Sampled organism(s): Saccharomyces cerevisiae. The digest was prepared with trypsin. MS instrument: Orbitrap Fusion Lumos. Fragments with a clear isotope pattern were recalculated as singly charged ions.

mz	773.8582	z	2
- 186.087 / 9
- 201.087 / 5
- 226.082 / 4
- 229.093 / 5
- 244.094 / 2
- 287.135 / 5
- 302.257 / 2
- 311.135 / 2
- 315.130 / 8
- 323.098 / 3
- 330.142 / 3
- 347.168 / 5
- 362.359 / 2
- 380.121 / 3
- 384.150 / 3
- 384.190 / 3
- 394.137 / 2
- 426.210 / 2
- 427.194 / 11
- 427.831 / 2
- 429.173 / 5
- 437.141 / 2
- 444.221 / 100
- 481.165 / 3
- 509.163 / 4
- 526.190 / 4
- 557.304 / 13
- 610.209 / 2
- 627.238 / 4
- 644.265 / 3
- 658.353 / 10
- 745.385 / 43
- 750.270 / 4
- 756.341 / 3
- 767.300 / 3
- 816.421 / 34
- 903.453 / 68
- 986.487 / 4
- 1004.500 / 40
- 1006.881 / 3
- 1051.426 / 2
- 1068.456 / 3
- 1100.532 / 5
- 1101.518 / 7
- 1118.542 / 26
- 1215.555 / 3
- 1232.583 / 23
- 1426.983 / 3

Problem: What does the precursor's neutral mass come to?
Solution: 1545.702 Da, obtained as 2 × (m/z − 1.00728).

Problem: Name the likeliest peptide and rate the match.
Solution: GGAENNTSASTLPGDR (99%)

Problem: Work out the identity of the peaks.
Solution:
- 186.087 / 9 b3
- 201.087 / 5 internal-AE
- 226.082 / 4 internal-EN-18
- 229.093 / 5 internal-NN
- 244.094 / 2 internal-EN
- 287.135 / 5 a4
- 302.257 / 2 ?
- 311.135 / 2 ?
- 315.130 / 8 b4
- 323.098 / 3 ?
- 330.142 / 3 y3-17
- 347.168 / 5 y3
- 362.359 / 2 ?
- 380.121 / 3 ?
- 384.150 / 3 ?
- 384.190 / 3 ?
- 394.137 / 2 ?
- 426.210 / 2 y4-18
- 427.194 / 11 y4-17
- 427.831 / 2 ?
- 429.173 / 5 b5
- 437.141 / 2 ?
- 444.221 / 100 y4
- 481.165 / 3 ?
- 509.163 / 4 ?
- 526.190 / 4 b6-17
- 557.304 / 13 y5
- 610.209 / 2 ?
- 627.238 / 4 b7-17
- 644.265 / 3 b7
- 658.353 / 10 y6
- 745.385 / 43 y7
- 750.270 / 4 ?
- 756.341 / 3 ?
- 767.300 / 3 ?
- 816.421 / 34 y8
- 903.453 / 68 y9
- 986.487 / 4 y10-18
- 1004.500 / 40 y10
- 1006.881 / 3 ?
- 1051.426 / 2 ?
- 1068.456 / 3 ?
- 1100.532 / 5 y11-18
- 1101.518 / 7 y11-17
- 1118.542 / 26 y11
- 1215.555 / 3 y12-17
- 1232.583 / 23 y12
- 1426.983 / 3 ?

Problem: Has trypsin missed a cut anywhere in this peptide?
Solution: Missed cleavages: none.

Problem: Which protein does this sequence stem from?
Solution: Protein BNI1 (BNI1, P41832), residues 318 to 333.

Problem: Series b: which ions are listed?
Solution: b3, b4, b5 and b7.